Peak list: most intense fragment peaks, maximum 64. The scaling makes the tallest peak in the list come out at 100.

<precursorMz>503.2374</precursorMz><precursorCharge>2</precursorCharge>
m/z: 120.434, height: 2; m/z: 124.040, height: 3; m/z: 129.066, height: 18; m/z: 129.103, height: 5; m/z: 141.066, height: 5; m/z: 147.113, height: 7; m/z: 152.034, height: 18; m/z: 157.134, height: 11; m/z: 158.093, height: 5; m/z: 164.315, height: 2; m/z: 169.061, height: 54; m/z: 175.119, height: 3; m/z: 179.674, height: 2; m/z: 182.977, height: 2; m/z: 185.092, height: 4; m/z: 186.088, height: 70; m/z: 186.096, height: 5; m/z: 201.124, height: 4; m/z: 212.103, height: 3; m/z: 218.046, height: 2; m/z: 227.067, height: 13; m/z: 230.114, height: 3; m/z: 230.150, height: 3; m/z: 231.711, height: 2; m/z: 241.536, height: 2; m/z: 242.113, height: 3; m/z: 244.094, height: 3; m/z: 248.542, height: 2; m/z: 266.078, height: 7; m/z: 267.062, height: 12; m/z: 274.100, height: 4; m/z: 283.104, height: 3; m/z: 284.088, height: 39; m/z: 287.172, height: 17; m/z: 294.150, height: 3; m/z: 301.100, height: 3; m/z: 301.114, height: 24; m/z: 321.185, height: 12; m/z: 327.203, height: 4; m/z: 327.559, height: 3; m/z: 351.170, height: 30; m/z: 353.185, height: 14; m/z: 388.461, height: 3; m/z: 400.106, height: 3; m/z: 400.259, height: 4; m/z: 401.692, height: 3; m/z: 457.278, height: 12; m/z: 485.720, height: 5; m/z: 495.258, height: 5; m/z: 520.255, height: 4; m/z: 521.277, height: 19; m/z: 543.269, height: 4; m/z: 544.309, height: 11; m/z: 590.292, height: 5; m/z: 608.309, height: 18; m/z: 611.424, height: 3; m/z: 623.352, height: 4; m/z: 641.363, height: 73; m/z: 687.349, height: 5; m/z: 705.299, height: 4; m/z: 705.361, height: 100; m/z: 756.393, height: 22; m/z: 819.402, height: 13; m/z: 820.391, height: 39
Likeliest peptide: GQDPSGIGM(ox)K
Est. probability: 99%
Alternative assignments: none found
Modifications: oxidation on M9
Formula: C40H68N12O16S
Calculated mass: 1004.4597 Da
Mass error: +0.5 ppm
Explained intensity: 76%
Bonds covered: 7 of 9
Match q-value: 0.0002
Protein match: Sulfurtransferase TusC (THSYN_22530, A0A2K8UCY9)
Position in protein: 54-63
Protein's organism: Candidatus Thiodictyon
Residues whose order the peaks leave open: G1-Q2, G6-I7
Fragment annotation: {"129.103": "y(1)-H2O", "147.113": "y(1)", "158.093": "a(2)", "169.061": "b(2)-NH3", "185.092": "internal PS", "186.088": "b(2)", "230.150": "y(2)-CH4SO", "242.113": "internal PSG", "244.094": "internal QD", "283.104": "b(3)-H2O", "284.088": "b(3)-NH3", "287.172": "y(3)-CH4SO", "294.150": "y(2)", "301.114": "b(3)", "321.185": "y(7)-CH4SO 2+", "351.170": "y(3)", "353.185": "y(7) 2+", "400.259": "y(4)-CH4SO", "401.692": "y(8)-H2O 2+", "457.278": "y(5)-CH4SO", "521.277": "y(5)", "544.309": "y(6)-CH4SO", "608.309": "y(6)", "641.363": "y(7)-CH4SO", "687.349": "y(7)-H2O", "705.361": "y(7)", "756.393": "y(8)-CH4SO", "820.391": "y(8)"}

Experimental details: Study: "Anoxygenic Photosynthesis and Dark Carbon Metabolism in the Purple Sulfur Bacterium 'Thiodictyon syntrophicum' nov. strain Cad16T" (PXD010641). The biological material was derived from Candidatus Thiodictyon syntrophicum str. Cad16. Sample details: strain: Cad16T; genome: GCA_002813775.1; material: cells from in situ dialysis bag culture; medium: autotrophic Pfennig's medium II; setting: Lake Cadagno chemocline, in situ. Enzyme: trypsin. Peptides were fragmented with HCD and the spectra were recorded on Q Exactive.